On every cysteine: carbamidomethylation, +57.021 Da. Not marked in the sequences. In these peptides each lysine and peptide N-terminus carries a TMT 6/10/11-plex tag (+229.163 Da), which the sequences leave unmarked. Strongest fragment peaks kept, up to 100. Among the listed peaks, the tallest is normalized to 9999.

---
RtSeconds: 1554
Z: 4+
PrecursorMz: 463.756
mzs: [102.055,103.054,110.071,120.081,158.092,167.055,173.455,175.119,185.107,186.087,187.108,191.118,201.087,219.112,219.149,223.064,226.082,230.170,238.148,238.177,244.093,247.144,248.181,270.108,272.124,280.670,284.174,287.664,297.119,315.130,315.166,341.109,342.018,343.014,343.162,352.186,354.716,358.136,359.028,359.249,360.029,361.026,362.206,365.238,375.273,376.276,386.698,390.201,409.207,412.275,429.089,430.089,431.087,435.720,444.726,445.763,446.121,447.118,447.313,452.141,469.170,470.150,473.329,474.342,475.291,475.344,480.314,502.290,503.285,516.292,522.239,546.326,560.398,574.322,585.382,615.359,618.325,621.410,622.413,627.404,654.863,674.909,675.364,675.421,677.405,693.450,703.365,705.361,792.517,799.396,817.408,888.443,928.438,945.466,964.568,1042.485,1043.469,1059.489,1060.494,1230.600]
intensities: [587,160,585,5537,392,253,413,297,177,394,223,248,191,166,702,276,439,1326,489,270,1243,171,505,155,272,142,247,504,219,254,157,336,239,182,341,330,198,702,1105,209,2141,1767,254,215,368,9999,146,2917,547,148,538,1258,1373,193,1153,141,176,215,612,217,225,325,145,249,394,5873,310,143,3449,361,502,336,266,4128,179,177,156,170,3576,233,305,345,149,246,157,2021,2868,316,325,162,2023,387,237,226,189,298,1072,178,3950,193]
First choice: CLAENAGDVAFVK, probability 99%
Elemental formula: C76[13C]8H136N18[15N]2O24S; Bond coverage: 12 of 12; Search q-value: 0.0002; From protein: Lactotransferrin (LTF, P02788); Measured neutral mass: 1850.995 Da
Annotated peaks: 102.055 -> Imm-E, 120.081 -> Imm-F, 158.092 -> int. NA-CO, 186.087 -> int. NA, 191.118 -> int. AF-CO, 201.087 -> int. AE, 219.112 -> int. AF, 219.149 -> int. FV-CO, 226.082 -> int. EN-H2O, 230.170 -> cleaved tag, 238.177 -> y2++, 244.093 -> int. EN, 247.144 -> int. FV, 272.124 -> int. GDV, 297.119 -> int. AEN-H2O, 315.130 -> int. AEN, 343.162 -> int. AGDV, 358.136 -> int. NAGD, 359.249 -> y1-NH3, 362.206 -> a1, 376.276 -> y1, 390.201 -> b1, 445.763 -> y6-NH3++, 475.291 -> a2, 475.344 -> y2, 503.285 -> b2, 546.326 -> a3, 574.322 -> b3, 622.413 -> y3, 675.364 -> y11++, 693.450 -> y4, 703.365 -> b4, 792.517 -> y5, 799.396 -> b5-H2O, 817.408 -> b5, 888.443 -> b6, 928.438 -> b7-NH3, 945.466 -> b7, 964.568 -> y7, 1042.485 -> b8-H2O, 1043.469 -> b8-NH3, 1060.494 -> b8, 1230.600 -> b10

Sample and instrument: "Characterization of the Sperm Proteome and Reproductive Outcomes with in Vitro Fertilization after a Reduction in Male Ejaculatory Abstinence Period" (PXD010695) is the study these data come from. The sample was obtained from Homo sapiens. Sample conditions: material: sperm from semen; clinical group: normal. The proteins had been digested by trypsin. The mass spectrometer used was Orbitrap Fusion, with HCD as the fragmentation method.